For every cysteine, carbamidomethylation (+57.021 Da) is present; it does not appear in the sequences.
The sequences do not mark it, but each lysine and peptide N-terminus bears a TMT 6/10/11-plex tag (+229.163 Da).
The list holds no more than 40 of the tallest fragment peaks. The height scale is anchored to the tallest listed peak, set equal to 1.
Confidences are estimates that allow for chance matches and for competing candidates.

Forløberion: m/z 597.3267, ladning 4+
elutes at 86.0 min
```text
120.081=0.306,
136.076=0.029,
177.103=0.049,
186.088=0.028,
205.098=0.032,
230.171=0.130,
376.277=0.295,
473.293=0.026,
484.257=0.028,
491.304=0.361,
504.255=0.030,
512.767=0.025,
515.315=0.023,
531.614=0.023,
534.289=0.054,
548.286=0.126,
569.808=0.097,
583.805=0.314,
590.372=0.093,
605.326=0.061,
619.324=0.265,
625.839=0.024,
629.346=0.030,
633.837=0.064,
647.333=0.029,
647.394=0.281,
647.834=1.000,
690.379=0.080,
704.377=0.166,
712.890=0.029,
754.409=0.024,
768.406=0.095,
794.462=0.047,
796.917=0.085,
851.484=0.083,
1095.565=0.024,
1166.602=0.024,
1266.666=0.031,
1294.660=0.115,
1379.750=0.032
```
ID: ERPPEEGAAAGLQGFGVDK
Reliability: confident
Modified residues: only the fixed ones
Formula: C99[13C]8H170N26[15N]2O33
Calculated mass: 2385.2694 Da
Precursor mass error: +3.5 ppm
Matched intensity: 88%
Cleavages seen: 14 of 18
Measured neutral mass: 2385.278 Da
Order not fixed by the main ion series: E1-R2, P3-E6
Assigned peaks: 376.28 -> y1; 491.30 -> y2; 590.37 -> y3; 647.39 -> y4; 794.46 -> y5; 851.48 -> y6; 515.32 -> b2; 484.26 -> b6^2; 512.77 -> b7^2; 1095.57 -> b8; 548.29 -> b8^2; 1166.60 -> b9; 583.81 -> b9^2; 619.32 -> b10^2; 1294.66 -> b11; 647.83 -> b11^2; 704.38 -> b12^2; 768.41 -> b13^2; 796.92 -> b14^2; 473.29 -> y2-H2O; 504.26 -> b7-NH3^2; 1266.67 -> a11; 177.10 -> GF-CO internal; 186.09 -> QG internal; 205.10 -> GF internal; 120.08 -> immonium F; 230.17 -> whole tag

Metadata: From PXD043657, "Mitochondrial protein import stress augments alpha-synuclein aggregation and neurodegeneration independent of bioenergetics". Species: Mus musculus. Recorded for this sample: material: spinal cord, Triton X-100 insoluble fraction; extract: 0.5% Triton X-100 insoluble fraction. Cleavage enzyme: trypsin. Data were collected on Orbitrap Fusion Lumos.